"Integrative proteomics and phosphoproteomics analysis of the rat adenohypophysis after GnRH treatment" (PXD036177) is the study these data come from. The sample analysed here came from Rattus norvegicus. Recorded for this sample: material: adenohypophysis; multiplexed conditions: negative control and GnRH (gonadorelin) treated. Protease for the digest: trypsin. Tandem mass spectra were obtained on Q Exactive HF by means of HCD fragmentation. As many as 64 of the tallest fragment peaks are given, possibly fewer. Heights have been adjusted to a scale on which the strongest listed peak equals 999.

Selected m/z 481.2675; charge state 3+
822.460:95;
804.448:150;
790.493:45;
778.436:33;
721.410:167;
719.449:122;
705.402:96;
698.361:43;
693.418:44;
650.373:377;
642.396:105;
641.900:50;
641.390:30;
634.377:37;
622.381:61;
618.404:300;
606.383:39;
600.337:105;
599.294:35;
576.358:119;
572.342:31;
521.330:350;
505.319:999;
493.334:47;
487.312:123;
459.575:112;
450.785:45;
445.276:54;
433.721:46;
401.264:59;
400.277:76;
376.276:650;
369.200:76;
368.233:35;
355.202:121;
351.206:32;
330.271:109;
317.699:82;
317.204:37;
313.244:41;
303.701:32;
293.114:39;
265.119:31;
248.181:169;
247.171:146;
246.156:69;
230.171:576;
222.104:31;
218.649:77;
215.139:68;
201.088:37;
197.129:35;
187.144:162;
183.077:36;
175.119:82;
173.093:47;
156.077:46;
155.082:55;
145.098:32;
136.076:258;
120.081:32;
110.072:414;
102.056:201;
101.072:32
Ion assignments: y1 376.276 | y2 505.319 | y3 576.358 | y4 705.402 | b1 317.204 | b3 600.337 | b4 2+ 369.200 | b5 2+ 433.721 | y2-H2O 487.312 | a3 572.342 | immonium E 102.056 | immonium H 110.072 | cleaved tag 230.171
Proposed peptide: (tmt)-SPWHEAEK(tmt)
Posterior probability: 0.99
PTMs: a TMT 6/10/11-plex tag on the N-terminus and a TMT 6/10/11-plex tag on K8
Chemical formula: C60[13C]8H102N14[15N]2O18
Error: +2.7 ppm
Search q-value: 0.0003
Protein match: Macrophage mannose receptor 1 (Mrc1, D3ZD31)
Protein positions: 1120-1127
Precursor neutral mass: 1440.781 Da
Residues the ladder does not order: P2-W3